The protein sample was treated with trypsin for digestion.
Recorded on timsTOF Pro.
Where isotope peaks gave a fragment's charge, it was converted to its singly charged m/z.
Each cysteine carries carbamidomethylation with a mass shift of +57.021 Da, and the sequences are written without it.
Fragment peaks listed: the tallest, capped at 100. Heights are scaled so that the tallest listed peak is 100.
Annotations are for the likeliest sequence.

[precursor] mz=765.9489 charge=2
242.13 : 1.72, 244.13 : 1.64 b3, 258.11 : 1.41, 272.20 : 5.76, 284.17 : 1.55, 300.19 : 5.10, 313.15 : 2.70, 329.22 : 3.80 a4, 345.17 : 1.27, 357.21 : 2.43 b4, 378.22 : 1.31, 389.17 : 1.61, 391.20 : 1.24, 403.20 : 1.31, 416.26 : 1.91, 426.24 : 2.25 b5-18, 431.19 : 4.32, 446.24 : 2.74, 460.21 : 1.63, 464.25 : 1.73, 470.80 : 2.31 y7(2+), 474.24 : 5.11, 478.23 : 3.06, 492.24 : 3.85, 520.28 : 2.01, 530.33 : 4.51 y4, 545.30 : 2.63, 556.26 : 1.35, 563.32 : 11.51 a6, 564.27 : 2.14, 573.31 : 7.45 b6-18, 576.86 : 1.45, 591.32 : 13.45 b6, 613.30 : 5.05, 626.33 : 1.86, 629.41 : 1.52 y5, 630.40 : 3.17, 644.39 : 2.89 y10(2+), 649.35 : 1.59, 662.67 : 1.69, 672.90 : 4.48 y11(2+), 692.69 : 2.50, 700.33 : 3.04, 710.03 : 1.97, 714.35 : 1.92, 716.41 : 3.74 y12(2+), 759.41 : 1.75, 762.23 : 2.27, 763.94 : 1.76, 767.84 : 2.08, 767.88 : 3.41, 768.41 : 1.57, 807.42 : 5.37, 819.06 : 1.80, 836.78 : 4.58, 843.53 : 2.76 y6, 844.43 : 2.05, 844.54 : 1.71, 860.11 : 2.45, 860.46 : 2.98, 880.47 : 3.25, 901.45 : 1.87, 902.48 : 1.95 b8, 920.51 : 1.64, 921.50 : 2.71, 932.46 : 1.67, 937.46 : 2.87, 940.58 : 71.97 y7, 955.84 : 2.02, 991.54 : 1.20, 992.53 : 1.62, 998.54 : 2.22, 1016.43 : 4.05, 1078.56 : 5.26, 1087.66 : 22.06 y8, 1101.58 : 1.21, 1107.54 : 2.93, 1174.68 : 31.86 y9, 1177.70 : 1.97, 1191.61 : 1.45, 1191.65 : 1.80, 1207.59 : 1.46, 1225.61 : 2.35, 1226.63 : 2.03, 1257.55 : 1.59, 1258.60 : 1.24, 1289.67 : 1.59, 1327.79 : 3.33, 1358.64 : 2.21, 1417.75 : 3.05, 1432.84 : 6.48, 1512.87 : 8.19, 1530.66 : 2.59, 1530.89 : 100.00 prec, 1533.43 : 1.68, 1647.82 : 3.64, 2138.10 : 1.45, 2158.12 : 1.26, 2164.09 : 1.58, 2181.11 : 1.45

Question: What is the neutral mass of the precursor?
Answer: Using (m/z − 1.00728) × 2, the mass is 1529.883 Da.

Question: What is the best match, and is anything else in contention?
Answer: {"VSGISFPK[hydroxyisobutyryl]VELLR": 0.90}

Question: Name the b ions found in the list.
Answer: b3, b4, b6 and b8.

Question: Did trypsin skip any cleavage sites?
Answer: No site was missed.

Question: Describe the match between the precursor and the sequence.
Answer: That is an error of +1.0 ppm, since the calculated m/z is 765.9481.